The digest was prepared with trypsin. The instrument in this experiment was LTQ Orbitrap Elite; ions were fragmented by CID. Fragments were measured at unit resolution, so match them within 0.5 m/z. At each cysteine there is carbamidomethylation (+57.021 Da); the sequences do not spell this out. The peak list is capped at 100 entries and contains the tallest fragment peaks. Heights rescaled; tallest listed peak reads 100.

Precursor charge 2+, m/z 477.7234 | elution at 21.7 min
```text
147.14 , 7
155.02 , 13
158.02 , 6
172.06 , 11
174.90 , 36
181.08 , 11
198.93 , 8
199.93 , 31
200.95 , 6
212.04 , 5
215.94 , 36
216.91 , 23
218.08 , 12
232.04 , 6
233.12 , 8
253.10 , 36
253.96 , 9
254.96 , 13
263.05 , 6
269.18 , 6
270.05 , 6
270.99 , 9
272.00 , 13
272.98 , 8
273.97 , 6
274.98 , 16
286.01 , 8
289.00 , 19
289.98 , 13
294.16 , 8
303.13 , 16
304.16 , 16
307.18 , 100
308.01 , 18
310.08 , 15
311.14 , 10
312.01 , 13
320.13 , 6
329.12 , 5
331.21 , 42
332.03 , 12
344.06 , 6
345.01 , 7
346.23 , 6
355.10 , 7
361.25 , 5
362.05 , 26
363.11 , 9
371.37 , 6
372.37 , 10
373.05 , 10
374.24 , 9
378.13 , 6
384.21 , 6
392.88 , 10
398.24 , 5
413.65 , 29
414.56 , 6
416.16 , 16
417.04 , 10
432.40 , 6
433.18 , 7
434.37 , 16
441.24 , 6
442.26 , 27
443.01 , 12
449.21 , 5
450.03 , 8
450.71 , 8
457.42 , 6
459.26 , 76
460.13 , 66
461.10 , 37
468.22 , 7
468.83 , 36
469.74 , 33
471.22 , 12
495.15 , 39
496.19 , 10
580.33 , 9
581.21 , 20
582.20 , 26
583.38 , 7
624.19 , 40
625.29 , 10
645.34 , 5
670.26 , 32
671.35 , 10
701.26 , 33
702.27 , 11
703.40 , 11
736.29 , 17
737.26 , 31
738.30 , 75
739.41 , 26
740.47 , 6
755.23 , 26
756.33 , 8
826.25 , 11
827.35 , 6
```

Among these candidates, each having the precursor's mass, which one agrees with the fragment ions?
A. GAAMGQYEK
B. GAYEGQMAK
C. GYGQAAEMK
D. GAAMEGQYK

D. Matching the b and y ions to the spectrum gives 9 for A, 7 for B, 3 for C and 13 for D.

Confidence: almost certain
Labelled peaks: y1 = 147.14, y2 = 310.08, y4 = 495.15, y5 = 624.19, y6 = 755.23, y6^2 = 378.13, y7 = 826.25, y7^2 = 413.65, y8^2 = 449.21, b3 = 199.93, a3 = 172.06, prec-18^2 = 468.83, y4+i = 496.19, y5+i = 625.29, y6+i = 756.33, y7+i = 827.35